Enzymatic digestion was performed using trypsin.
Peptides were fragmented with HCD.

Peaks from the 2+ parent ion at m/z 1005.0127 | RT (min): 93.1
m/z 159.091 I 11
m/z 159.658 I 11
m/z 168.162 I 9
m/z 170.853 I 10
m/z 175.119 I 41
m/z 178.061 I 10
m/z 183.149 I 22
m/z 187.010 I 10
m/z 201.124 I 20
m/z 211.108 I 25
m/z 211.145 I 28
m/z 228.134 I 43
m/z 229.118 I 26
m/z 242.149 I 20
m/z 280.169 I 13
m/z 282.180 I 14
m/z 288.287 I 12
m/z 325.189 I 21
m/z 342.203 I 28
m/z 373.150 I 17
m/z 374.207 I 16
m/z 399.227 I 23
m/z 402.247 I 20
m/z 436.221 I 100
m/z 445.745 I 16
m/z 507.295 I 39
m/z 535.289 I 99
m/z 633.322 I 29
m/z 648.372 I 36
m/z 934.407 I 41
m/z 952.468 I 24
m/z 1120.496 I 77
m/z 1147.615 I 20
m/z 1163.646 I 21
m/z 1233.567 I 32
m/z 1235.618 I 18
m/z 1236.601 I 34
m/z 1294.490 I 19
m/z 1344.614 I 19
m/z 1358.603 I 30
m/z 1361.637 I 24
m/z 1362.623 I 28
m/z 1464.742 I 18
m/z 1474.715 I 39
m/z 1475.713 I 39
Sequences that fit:
* [-17.0265]-QPVQVLQIWADDVETER, 0.90
PTMs: cyclisation to pyroglutamate on the N-terminus
Elemental formula: C89H137N23O30
Precursor error: +10.3 ppm
Bonds covered: 8 of 16
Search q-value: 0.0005
Order not shown by the fragments: Q1-Q4, A10-D12, V13-E16
Labelled peaks: 159.091 (W immonium); 175.119 (y1); 201.124 (internal VE-28); 211.108 (internal VE-18); 228.134 (internal VQ); 229.118 (internal VE); 242.149 (internal LQ); 280.169 (a3); 325.189 (internal PVQ); 373.150 (internal WAD); 436.221 (b4); 507.295 (a5); 535.289 (b5); 633.322 (y5); 648.372 (b6); 934.407 (y8); 1120.496 (y9); 1233.567 (y10); 1344.614 (y11-17); 1361.637 (y11); 1474.715 (y12); 1475.713 (y12 M+1)